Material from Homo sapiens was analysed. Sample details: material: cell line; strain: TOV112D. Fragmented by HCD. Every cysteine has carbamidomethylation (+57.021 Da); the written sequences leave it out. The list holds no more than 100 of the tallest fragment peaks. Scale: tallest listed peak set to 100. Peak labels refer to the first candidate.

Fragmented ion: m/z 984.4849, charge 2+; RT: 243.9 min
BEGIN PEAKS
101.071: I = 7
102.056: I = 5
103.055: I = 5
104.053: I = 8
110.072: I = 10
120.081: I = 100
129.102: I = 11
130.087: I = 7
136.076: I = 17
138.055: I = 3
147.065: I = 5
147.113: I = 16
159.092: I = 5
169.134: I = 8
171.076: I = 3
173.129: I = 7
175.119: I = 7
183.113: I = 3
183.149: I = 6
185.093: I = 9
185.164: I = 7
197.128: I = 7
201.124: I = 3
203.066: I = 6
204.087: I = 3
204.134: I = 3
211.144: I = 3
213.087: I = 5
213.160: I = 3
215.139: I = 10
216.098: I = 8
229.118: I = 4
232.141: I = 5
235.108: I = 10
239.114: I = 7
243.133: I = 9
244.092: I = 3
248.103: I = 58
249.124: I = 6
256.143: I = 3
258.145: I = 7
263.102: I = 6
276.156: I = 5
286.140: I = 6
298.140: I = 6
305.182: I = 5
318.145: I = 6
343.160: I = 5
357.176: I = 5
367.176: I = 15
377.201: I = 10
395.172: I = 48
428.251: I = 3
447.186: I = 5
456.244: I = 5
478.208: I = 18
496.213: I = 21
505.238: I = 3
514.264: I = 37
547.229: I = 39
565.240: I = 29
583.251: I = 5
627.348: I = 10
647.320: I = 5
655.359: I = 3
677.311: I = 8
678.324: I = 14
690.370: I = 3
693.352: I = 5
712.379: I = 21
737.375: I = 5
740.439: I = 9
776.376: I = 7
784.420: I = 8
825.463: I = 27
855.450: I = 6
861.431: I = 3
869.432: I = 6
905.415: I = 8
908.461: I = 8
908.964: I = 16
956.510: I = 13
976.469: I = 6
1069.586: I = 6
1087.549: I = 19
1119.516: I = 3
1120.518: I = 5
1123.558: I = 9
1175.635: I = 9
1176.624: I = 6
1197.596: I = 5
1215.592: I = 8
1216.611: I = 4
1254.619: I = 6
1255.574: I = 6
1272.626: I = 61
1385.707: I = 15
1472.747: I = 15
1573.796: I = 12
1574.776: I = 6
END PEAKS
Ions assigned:
147.113 → y1
276.156 → y2
377.201 → y3
514.264 → y4
627.348 → y5
740.439 → y6
855.450 → y7
956.510 → y8
1087.549 → y9
1215.592 → y10
1272.626 → y11
1385.707 → y12
693.352 → y12^2+
1472.747 → y13
1573.796 → y14
248.103 → b2
395.172 → b3
496.213 → b4
583.251 → b5
129.102 → y1-H2O
130.087 → y1-NH3
258.145 → y2-H2O
1197.596 → y10-H2O
1254.619 → y11-H2O
478.208 → b4-H2O
565.240 → b5-H2O
678.324 → b6-H2O
367.176 → a3
173.129 → internal SI-CO
183.113 → internal SI-H2O
201.124 → internal SI
229.118 → internal DL
239.114 → internal HT
249.124 → internal FT
101.071 → imm Q
102.056 → imm E
104.053 → imm M
110.072 → imm H
120.081 → imm F
Hits:
1) [+43.0058]-GFFTSIGQMTDLIHTEK [near certain, 99%]
PTMs: carbamylation on the N-terminus
Theoretical neutral mass: 1966.9459 Da
Bond coverage: 15 of 16
Measured neutral mass: 1966.955 Da
Stretches of unproven order: G1-F2